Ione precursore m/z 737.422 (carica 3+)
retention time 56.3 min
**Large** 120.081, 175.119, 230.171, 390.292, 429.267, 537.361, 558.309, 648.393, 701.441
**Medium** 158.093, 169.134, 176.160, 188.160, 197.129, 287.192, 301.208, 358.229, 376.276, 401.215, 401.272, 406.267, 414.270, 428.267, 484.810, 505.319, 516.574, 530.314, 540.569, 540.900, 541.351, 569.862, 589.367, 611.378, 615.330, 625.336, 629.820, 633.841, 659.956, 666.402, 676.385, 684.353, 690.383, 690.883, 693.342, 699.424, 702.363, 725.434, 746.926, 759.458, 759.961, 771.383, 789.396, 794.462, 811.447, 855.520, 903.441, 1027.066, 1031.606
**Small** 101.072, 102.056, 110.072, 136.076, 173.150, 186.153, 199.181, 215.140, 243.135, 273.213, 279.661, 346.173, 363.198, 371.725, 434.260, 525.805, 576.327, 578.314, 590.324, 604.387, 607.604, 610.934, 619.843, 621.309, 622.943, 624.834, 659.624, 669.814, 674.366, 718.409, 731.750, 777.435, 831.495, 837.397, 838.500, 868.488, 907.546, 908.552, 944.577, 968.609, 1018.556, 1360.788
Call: [+229.1629]-GFGSDK[+229.1629]ESILELITSR (99%)
Mods: a TMT 6/10/11-plex tag on the N-terminus and a TMT 6/10/11-plex tag on K6; Share of listed intensity explained: 35%; Backbone bonds with an ion: 12 of 15; Neutral mass: 2209.244 Da
Fragment assignments:
| m/z | ion |
|---|---|
| 175.119 | y1 +R |
| 363.198 | y3 +TS |
| 589.367 | y5 +LI |
| 718.409 | y6 +E |
| 831.495 | y7 +L |
| 944.577 | y8 +I |
| 1031.606 | y9 +S |
| 759.458 | y11++ +K[+229.1629]E |
| 287.192 | b1 +[+229.1629]-G |
| 434.260 | b2 +F |
| 578.314 | b4 +GS |
| 693.342 | b5 +D |
| 525.805 | b6++ +K[+229.1629] |
| 590.324 | b7++ +E |
| 633.841 | b8++ +S |
| 690.383 | b9++ +I |
| 746.926 | b10++ +L |
| 811.447 | b11++ +E |
| 158.093 | y1-NH3 |
| 346.173 | y3-NH3 |
| 624.834 | b8-H2O++ |
| 406.267 | a2 |
| 731.750 | precursor-NH3+++ |
| 102.056 | E immonium |
| 120.081 | F immonium |
| 230.171 | cleaved tag |
| 625.336 | b8-H2O++ iso1 |
| 690.883 | b9++ iso1 |
| 759.961 | y11++ iso1 |

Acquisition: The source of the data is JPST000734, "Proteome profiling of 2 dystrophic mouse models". Species sampled: Mus musculus. Recorded for this sample: strain: C57BL/6 background; material: tibialis anterior muscle; health: mixed: healthy and Duchenne muscular dystrophy models; time: 80 weeks of age; multiplexed genotypes: wild type, mdx, mdx52 (3 mice each); fraction: IEF fraction 56. Digestion: trypsin. Instrument used: Q Exactive. Fragmentation used: HCD.